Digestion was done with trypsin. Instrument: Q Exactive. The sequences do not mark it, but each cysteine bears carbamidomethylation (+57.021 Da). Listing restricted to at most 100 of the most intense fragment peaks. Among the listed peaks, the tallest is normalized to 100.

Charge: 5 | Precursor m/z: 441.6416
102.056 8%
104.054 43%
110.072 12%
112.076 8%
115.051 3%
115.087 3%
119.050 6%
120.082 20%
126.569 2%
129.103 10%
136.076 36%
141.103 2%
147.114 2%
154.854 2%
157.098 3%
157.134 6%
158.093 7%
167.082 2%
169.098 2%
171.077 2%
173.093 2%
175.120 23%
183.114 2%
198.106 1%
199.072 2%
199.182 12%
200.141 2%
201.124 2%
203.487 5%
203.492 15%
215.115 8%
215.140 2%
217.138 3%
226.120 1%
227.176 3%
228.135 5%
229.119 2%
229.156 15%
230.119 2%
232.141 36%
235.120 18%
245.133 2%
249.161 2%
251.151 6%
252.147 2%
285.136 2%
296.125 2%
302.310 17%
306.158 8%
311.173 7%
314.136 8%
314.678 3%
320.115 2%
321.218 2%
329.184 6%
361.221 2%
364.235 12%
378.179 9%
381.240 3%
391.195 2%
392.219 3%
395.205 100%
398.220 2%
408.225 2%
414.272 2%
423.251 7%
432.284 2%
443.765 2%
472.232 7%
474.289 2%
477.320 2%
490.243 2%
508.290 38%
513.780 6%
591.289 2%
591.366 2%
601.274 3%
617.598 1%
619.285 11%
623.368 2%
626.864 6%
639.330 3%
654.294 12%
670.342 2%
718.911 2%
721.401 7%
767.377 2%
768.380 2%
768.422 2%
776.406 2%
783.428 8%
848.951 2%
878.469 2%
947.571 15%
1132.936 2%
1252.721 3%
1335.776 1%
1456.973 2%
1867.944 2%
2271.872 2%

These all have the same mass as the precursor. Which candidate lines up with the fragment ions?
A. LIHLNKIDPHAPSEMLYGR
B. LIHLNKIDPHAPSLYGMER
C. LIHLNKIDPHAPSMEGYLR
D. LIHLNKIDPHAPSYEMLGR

Result: A, LIHLNKIDPHAPSEMLYGR.

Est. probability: 99%
Fragment annotation:
  102.056 imm E
  104.054 imm M
  110.072 imm H
  136.076 imm Y
  141.103 internal-AP-CO
  158.093 y1-NH3
  169.098 internal-AP
  175.120 y1
  198.106 y3^2
  199.182 a2
  200.141 internal-LN-CO
  201.124 internal-ID-CO
  215.115 y2-NH3
  217.138 internal-ML-CO
  227.176 b2
  228.135 internal-LN
  229.119 internal-ID
  232.141 y2
  235.120 internal-PH
  245.133 internal-ML
  251.151 internal-IH
  296.125 internal-PSE-H2O
  306.158 internal-PHA
  314.136 internal-PSE
  364.235 b3
  378.179 y3-NH3
  395.205 y3
  474.289 b8^2
  477.320 b4
  490.243 internal-PHAPS
  508.290 y4
  591.366 b5
  619.285 internal-PHAPSE
  626.864 b11^2
  639.330 y5
  718.911 b13^2
  768.380 y6
  783.428 b14^2
  848.951 b15^2
  947.571 b8
  1252.721 b11